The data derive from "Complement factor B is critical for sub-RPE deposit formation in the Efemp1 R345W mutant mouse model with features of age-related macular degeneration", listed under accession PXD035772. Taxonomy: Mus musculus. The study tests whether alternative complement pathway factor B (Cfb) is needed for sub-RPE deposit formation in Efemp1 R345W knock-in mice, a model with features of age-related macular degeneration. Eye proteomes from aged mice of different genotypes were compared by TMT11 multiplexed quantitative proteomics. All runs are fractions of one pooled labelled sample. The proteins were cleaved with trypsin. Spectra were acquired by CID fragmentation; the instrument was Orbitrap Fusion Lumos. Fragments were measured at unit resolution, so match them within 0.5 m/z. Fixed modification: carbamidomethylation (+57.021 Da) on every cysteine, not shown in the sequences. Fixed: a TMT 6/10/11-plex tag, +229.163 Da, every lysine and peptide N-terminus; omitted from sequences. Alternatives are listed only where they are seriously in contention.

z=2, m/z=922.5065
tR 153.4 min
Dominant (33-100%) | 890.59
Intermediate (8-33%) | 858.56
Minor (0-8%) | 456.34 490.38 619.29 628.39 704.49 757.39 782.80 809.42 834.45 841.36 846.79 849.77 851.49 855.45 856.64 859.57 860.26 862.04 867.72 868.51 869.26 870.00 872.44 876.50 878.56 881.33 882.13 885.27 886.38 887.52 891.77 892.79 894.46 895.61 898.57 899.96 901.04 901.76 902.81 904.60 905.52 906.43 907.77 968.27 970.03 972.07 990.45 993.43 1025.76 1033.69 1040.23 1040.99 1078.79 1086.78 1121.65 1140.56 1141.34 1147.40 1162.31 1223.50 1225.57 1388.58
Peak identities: 890.59 = b6-H2O, 1140.56 = y8, 891.77 = b6-H2O isotope
Sequence: LLTFM(+15.99)GM(+15.99)AVENK, 90%
Modifications: oxidation on M5 and oxidation on M7
Elemental formula: C76[13C]8H140N16[15N]2O23S2
Precursor error: -0.3 ppm
Explained intensity: 42%
Bond coverage: 1 of 11
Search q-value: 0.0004
Observed mass: 1842.998 Da
Order taken from the database: L1-F4, M5-K12